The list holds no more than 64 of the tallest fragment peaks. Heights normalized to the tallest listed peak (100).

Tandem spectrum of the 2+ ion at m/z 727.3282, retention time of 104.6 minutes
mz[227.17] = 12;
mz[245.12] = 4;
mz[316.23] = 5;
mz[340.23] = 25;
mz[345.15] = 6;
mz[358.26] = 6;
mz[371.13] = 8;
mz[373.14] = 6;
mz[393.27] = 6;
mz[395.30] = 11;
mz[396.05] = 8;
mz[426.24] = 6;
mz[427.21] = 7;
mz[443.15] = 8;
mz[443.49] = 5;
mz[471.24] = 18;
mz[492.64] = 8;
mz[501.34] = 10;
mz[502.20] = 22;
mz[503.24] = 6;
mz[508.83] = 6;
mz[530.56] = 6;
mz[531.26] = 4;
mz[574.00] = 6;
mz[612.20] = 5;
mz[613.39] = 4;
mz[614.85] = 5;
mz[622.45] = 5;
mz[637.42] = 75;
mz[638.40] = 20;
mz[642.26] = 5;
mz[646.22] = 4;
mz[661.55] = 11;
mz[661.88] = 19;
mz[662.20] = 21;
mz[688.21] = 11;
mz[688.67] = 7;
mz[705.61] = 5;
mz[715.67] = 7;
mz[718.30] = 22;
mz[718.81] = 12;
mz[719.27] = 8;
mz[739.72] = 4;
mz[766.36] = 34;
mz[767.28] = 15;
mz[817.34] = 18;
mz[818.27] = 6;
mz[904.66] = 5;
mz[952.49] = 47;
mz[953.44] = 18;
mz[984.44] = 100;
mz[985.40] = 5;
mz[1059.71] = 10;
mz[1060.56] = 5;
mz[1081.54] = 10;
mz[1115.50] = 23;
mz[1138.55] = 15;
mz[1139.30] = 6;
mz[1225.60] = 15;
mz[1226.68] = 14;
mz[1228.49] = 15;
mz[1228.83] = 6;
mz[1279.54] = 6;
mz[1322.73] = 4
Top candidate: MPSGEWEPFAFR
Assignment confidence: 0.99
Alternatives: none
Calculated monoisotopic mass: 1452.6496 Da
Share of listed intensity explained: 48%
Cleavages seen: 9 of 11
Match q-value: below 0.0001
Protein's organism: Prymnesium parvum
Observed mass: 1452.642 Da
Interpreted peaks:
mz[227.17] = 12 unassigned;
mz[245.12] = 4 unassigned;
mz[316.23] = 5 b3;
mz[340.23] = 25 unassigned;
mz[345.15] = 6 a4;
mz[358.26] = 6 unassigned;
mz[371.13] = 8 unassigned;
mz[373.14] = 6 b4;
mz[393.27] = 6 y3;
mz[395.30] = 11 unassigned;
mz[396.05] = 8 unassigned;
mz[426.24] = 6 unassigned;
mz[427.21] = 7 unassigned;
mz[443.15] = 8 unassigned;
mz[443.49] = 5 unassigned;
mz[471.24] = 18 unassigned;
mz[492.64] = 8 unassigned;
mz[501.34] = 10 unassigned;
mz[502.20] = 22 b5;
mz[503.24] = 6 b5 13C;
mz[508.83] = 6 unassigned;
mz[530.56] = 6 unassigned;
mz[531.26] = 4 unassigned;
mz[574.00] = 6 unassigned;
mz[612.20] = 5 unassigned;
mz[613.39] = 4 unassigned;
mz[614.85] = 5 unassigned;
mz[622.45] = 5 unassigned;
mz[637.42] = 75 y5;
mz[638.40] = 20 y5 13C;
mz[642.26] = 5 unassigned;
mz[646.22] = 4 unassigned;
mz[661.55] = 11 unassigned;
mz[661.88] = 19 y11++;
mz[662.20] = 21 unassigned;
mz[688.21] = 11 b6;
mz[688.67] = 7 unassigned;
mz[705.61] = 5 unassigned;
mz[715.67] = 7 unassigned;
mz[718.30] = 22 precursor-H2O++;
mz[718.81] = 12 unassigned;
mz[719.27] = 8 unassigned;
mz[739.72] = 4 unassigned;
mz[766.36] = 34 y6;
mz[767.28] = 15 y6 13C;
mz[817.34] = 18 b7;
mz[818.27] = 6 b7 13C;
mz[904.66] = 5 unassigned;
mz[952.49] = 47 y7;
mz[953.44] = 18 y7 13C;
mz[984.44] = 100 unassigned;
mz[985.40] = 5 unassigned;
mz[1059.71] = 10 unassigned;
mz[1060.56] = 5 unassigned;
mz[1081.54] = 10 y8;
mz[1115.50] = 23 unassigned;
mz[1138.55] = 15 y9;
mz[1139.30] = 6 unassigned;
mz[1225.60] = 15 y10;
mz[1226.68] = 14 y10 13C;
mz[1228.49] = 15 unassigned;
mz[1228.83] = 6 unassigned;
mz[1279.54] = 6 b11;
mz[1322.73] = 4 y11

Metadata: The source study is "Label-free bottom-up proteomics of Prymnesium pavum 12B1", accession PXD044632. Sample species: Prymnesium parvum. Experimental condition: strain: 12B1; material: lyophilized cell pellet; extract: tryptic peptides (urea/SDS lysate). Peptides were generated by digestion with trypsin. Precursors were fragmented using CID; instrument: Orbitrap Fusion. The fragment scans are low resolution (about ±0.5 m/z).